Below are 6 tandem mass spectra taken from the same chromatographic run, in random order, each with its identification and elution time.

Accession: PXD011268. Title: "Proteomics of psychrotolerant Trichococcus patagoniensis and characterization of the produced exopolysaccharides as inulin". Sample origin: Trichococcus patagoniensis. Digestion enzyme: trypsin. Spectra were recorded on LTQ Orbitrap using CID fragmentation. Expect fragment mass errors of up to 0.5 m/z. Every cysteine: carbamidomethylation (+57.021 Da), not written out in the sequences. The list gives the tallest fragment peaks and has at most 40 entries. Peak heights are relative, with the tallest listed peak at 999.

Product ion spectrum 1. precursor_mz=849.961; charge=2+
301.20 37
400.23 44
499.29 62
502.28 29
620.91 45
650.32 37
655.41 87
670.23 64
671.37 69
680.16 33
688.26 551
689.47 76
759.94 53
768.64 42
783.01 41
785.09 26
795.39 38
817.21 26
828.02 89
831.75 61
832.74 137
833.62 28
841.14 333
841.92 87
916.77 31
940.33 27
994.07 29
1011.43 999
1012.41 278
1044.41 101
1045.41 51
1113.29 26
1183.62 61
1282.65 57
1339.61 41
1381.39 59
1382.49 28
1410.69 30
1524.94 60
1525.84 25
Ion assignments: 688.26 y7, 1044.41 y11, 650.32 y13^2, 768.64 y15^2, 301.20 b2, 400.23 b3, 655.41 b5, 1011.43 b9, 1339.61 b13, 1410.69 b14, 1524.94 b15, 671.37 y7-NH3, 1282.65 y13-NH3, 841.14 precursor-H2O^2, 1012.41 b9 iso1, 1045.41 y11 iso1, 1525.84 b15 iso1
Top hit: YHVVRGALDTAGVANR
Confidence: 0.99
RT: 19.0 min

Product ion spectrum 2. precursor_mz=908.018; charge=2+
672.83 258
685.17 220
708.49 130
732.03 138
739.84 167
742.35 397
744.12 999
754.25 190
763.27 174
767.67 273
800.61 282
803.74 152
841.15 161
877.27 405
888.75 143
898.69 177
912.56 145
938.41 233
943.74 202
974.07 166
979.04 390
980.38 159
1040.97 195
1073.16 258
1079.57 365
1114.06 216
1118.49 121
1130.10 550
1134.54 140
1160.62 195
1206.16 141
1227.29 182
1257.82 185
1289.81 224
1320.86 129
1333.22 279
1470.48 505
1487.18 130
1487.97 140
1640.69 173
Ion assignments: 685.17 y6, 742.35 y7, 841.15 y8, 912.56 y9, 744.12 y14^2, 800.61 y15^2, 974.07 b9, 1073.16 b10, 1130.10 b11, 1470.48 b14, 1640.69 b16, 898.69 precursor-H2O^2
Top hit: VDIPSYEVAVGQVIGLR
Confidence: 0.90
RT: 48.5 min

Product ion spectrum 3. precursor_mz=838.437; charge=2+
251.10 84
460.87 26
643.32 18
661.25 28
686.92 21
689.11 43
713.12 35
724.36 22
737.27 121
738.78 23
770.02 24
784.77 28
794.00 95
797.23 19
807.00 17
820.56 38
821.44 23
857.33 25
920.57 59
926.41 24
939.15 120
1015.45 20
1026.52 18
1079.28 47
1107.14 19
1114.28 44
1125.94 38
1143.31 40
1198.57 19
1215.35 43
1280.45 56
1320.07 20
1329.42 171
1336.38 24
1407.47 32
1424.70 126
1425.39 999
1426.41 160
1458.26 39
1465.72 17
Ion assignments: 737.27 y6, 1114.28 y9, 1215.35 y10, 1425.39 y12, 713.12 y12^2, 770.02 y13^2, 251.10 b2, 460.87 b4, 661.25 b6, 939.15 b8, 1143.31 b10, 1329.42 b11, 794.00 b13^2, 1407.47 y12-H2O, 643.32 b6-H2O, 1426.41 y12 iso1
Top hit: HLPITVYDGFWKEA
Confidence: 0.99
RT: 42.0 min

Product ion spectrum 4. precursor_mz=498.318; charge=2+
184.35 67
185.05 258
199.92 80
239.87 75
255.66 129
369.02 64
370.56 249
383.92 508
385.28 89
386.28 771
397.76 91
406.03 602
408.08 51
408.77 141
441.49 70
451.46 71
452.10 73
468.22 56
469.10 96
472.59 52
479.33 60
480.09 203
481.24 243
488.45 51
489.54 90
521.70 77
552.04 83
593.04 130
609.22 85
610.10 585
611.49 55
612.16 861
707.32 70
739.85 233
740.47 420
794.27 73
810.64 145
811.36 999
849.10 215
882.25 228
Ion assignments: 386.28 y4, 612.16 y6, 740.47 y7, 370.56 y7^2, 811.36 y8, 406.03 y8^2, 882.25 y9, 441.49 y9^2, 185.05 b2, 383.92 b4, 610.10 b6, 707.32 b7, 849.10 b9, 199.92 y2-H2O, 369.02 y4-NH3, 794.27 y8-NH3, 480.09 b5-NH3, 593.04 b6-NH3, 469.10 a5
Top hit: IAAQILPAAK
Confidence: 0.99
RT: 23.2 min

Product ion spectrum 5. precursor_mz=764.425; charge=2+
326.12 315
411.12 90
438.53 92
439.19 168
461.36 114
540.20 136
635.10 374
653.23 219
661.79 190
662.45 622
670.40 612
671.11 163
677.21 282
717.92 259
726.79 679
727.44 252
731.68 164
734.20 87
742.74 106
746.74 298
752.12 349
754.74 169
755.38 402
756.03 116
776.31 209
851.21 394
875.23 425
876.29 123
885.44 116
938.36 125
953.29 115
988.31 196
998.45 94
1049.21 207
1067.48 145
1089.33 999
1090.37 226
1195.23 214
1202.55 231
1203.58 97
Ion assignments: 677.21 y6, 776.31 y7, 875.23 y8, 988.31 y9, 1089.33 y10, 1202.55 y11, 670.40 y12^2, 326.12 b3, 439.19 b4, 540.20 b5, 653.23 b6, 752.12 b7, 851.21 b8, 938.36 b9, 1067.48 b10, 662.45 b12^2, 726.79 b13^2, 635.10 b6-H2O, 734.20 b7-H2O, 411.12 a4, 755.38 precursor-H2O^2, 756.03 precursor-NH3^2, 876.29 y8 iso1, 1090.37 y10 iso1, 1203.58 y11 iso1
Top hit: TSHITIVVSEKKEG
Confidence: 0.99
RT: 16.3 min

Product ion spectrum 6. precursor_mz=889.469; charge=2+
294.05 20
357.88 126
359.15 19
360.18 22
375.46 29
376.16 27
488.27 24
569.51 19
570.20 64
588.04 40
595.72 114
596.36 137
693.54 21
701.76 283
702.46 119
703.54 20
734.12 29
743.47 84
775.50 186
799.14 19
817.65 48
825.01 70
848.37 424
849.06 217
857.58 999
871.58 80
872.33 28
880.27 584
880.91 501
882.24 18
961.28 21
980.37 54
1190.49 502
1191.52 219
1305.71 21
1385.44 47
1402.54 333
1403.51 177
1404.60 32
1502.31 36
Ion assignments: 488.27 y4, 980.37 y8, 1190.49 y10, 595.72 y10^2, 1305.71 y11, 1402.54 y12, 701.76 y12^2, 775.50 y13^2, 825.01 y14^2, 376.16 b3, 588.04 b5, 961.28 b8, 357.88 b3-H2O, 570.20 b5-H2O, 1385.44 b12-H2O, 880.27 precursor-H2O^2, 1191.52 y10 iso1
Top hit: EVM(+15.99)PDPIYNSKLVTR
Confidence: 0.99
RT: 25.3 min